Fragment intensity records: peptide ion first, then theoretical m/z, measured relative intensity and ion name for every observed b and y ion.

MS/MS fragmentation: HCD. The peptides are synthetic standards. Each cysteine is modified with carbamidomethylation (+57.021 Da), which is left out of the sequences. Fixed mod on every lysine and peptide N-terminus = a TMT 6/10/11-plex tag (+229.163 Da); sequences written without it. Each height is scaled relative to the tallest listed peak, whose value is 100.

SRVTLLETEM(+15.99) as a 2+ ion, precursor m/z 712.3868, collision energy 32
166.053=39 y1
295.096=6 y2
393.755=6 b5^2+
396.144=7 y3
450.297=18 b6^2+
473.303=4 b2
514.819=63 b7^2+
565.343=40 b8^2+
572.372=2 b3
629.864=100 b9^2+
638.270=1 y5
673.419=3 b4
786.503=12 b5
899.588=18 b6
1028.630=41 b7
1129.678=11 b8
1258.720=15 b9

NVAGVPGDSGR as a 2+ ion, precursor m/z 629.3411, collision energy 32
175.119=10 y1
232.140=2 y2
319.172=100 y3
344.213=23 b1
434.199=2 y4
443.282=24 b2
514.319=15 b3
571.340=20 b4
588.274=26 y6
670.409=63 b5
687.342=3 y7
744.363=14 y8
815.401=27 y9
824.483=2 b7
914.469=13 y10
939.510=46 b8
1026.542=2 b9
1083.563=4 b10

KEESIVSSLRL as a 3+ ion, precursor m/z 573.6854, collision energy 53
132.102=4 y1
288.203=18 y2
294.218=9 b1^2+
358.739=25 b2^2+
401.287=5 y3
423.260=64 b3^2+
466.776=100 b4^2+
488.319=5 y4
523.318=30 b5^2+
572.853=10 b6^2+
575.351=8 y5
587.428=4 b1
616.369=7 b7^2+
674.420=9 y6
787.504=2 y7
845.513=5 b3
874.536=4 y8
932.545=7 b4
1003.578=2 y9
1045.629=2 b5

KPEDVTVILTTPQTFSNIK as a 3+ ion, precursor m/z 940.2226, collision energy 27
376.276=14 y1
407.265=2 b3^2+
464.779=10 b4^2+
489.360=4 y2
514.313=2 b5^2+
564.837=13 b6^2+
582.335=49 y8^2+
587.428=4 b1
603.403=6 y3
614.371=57 b7^2+
632.859=11 y9^2+
670.913=100 b8^2+
683.382=2 y10^2+
690.435=14 y4
727.455=91 b9^2+
739.924=2 y11^2+
777.979=33 b10^2+
828.503=10 b11^2+
837.503=10 y5
928.550=12 b4
938.551=10 y6
941.059=3 b13^2+
991.582=2 b14^2+
1066.609=3 y7
1108.633=1 b16^2+
1128.667=2 b6
1163.662=76 y8
1165.654=7 b17^2+
1227.735=4 b7
1264.710=12 y9
1340.819=4 b8
1365.758=12 y10
1453.903=4 b9
1478.842=4 y11
1554.951=1 b10
1591.926=1 y12
1655.998=2 b11

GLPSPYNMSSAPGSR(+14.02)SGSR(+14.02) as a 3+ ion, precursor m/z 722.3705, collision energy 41
189.135=38 y1
276.167=2 y2
287.192=87 b1
333.188=7 y3
400.276=89 b2
416.225=10 y8^2+
420.220=15 y4
451.744=4 y9^2+
495.260=3 y10^2+
497.328=6 b3
538.776=4 y11^2+
584.361=100 b4
604.296=6 y12^2+
661.318=15 y13^2+
791.376=9 y15^2+
831.443=4 y8
844.477=17 b6
883.418=7 y17^2+
958.520=21 b7

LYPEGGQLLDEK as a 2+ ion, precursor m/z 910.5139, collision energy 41
343.254=100 b1
376.276=26 y1
505.318=45 y2
506.318=43 b2
620.345=15 y3
732.413=5 b4
733.429=11 y4
789.434=2 b5
846.513=7 y5
974.514=6 b7
1031.593=2 y7
1087.599=2 b8
1088.615=5 y8
1200.683=1 b9
1217.657=2 y9
1314.710=6 y10
1315.710=4 b10
1477.774=1 y11

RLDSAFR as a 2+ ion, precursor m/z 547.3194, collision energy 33
175.119=75 y1
322.187=3 y2
386.271=17 b1
386.729=4 b5^2+
393.224=4 y3
480.257=100 y4
499.355=4 b2
595.283=5 y5
614.382=68 b3
701.414=3 b4
708.367=15 y6
772.451=5 b5
919.520=24 b6

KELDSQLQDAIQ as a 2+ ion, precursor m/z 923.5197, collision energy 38
147.076=23 y1
260.160=8 y2
580.340=53 b6^2+
587.428=7 b1
636.882=27 b7^2+
700.911=18 b8^2+
716.471=7 b2
758.425=100 b9^2+
793.943=18 b10^2+
829.555=2 b3
850.485=1 b11^2+
944.582=14 b4
1031.614=3 b5
1159.672=9 b6
1272.756=5 b7
1400.815=1 b8
1515.842=3 b9

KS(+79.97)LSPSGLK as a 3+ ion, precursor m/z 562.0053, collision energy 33
294.218=23 b1^2+
365.737=26 y5^2+
376.276=24 y1
377.717=77 b2^2+
409.253=5 y6^2+
434.259=52 b3^2+
477.775=100 b4^2+
489.360=6 y2
526.301=15 b5^2+
546.381=18 y3
569.817=4 b6^2+
587.428=3 b1
598.328=1 b7^2+
633.413=15 y4
654.870=3 b8^2+
730.466=100 y5
754.426=2 b2
817.498=27 y6
930.582=12 y7

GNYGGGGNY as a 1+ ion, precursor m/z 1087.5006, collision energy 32
287.192=24 b1
401.235=77 b2
524.210=5 y6
564.298=81 b3
621.319=69 b4
678.341=54 b5
687.273=7 y7
735.362=52 b6
792.384=47 b7
801.316=4 y8
906.427=100 b8

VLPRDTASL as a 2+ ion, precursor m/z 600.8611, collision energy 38
132.102=20 y1
219.134=56 y2
290.171=4 y3
329.239=74 b1
348.242=26 b4^2+
405.755=95 b5^2+
442.323=100 b2
456.279=19 b6^2+
491.798=20 b7^2+
535.314=45 b8^2+
662.347=3 y6
759.400=53 y7
872.484=59 y8
982.588=4 b7